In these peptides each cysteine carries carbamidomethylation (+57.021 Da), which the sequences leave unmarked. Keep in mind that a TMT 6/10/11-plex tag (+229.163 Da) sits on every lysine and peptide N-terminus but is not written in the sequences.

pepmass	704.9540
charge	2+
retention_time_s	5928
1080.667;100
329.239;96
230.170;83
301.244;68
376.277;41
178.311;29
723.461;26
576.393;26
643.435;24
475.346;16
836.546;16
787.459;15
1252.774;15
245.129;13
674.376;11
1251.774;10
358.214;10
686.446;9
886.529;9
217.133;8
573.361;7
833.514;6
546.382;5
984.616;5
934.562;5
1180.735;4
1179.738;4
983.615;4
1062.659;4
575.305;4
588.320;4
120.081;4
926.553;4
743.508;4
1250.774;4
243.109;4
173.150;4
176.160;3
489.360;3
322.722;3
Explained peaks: 376.277 y1, 475.346 y2, 576.393 y3, 723.461 y4, 836.546 y5, 983.615 y6, 1080.667 y7, 329.239 b1, 573.361 b3, 686.446 b4, 833.514 b5, 934.562 b6, 1062.659 y7-H2O, 301.244 a1, 217.133 internal-PF-CO, 245.129 internal-PF, 358.214 internal-PFL, 120.081 immonium F, 230.170 whole tag, 984.616 y6 isotope
Plausible peptides:
  VPFLFTVK	0.99
Mods: only the fixed ones | Elemental formula: C65[13C]8H115N11[15N]2O14 | Theoretical neutral mass: 1407.8896 Da | Mass error: +2.8 ppm | Share of listed intensity explained: 77% | Backbone bonds with an ion: 7 of 7 | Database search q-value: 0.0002 | Precursor neutral mass: 1407.893 Da | Order not shown by the fragments: none

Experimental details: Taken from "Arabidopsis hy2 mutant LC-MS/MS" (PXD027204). Sampled organism(s): Arabidopsis thaliana. Sample conditions: strain: Col-4; material: seedlings; genotype: wild type; medium: half-strength Murashige and Skoog, 1% sucrose, agar; fraction: 5. Peptides were generated by digestion with trypsin. Run on Orbitrap Fusion Lumos, fragmented with HCD.